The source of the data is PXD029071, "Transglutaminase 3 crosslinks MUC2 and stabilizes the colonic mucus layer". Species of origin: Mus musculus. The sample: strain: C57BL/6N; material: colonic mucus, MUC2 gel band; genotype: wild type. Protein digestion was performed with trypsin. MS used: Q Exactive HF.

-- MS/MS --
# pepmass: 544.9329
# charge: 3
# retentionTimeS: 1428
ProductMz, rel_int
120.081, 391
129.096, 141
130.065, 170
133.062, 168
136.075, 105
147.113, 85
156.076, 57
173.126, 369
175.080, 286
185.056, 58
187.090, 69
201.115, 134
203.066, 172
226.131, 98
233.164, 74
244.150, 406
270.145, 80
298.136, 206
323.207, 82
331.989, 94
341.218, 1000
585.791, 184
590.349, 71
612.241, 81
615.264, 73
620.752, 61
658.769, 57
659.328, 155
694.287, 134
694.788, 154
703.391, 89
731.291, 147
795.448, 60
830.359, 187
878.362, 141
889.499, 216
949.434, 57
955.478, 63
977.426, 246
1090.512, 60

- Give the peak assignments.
  341.218 y3 | 120.081 Imm-F | 298.136 b3-H2O | 585.791 y10²⁺ | 203.066 b2 | 659.328 y11²⁺ | 147.113 y1 | 323.207 y3-H2O | 955.478 y8 | 795.448 y7 | 185.056 b2-H2O

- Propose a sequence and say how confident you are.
  DSLFSQC(+57.02)HAFVPPK - near certain

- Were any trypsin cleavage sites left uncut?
  No missed cleavages.

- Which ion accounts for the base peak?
  That's y3 at m/z 341.218, in other words the last 3 residues (PPK), charge 1+.

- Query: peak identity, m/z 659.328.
  At m/z 659.328: y11²⁺, corresponding to the last 11 residues (FSQCHAFVPPK), charge 2+.

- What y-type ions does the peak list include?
  y1, y3, y7, y8, y10 and y11.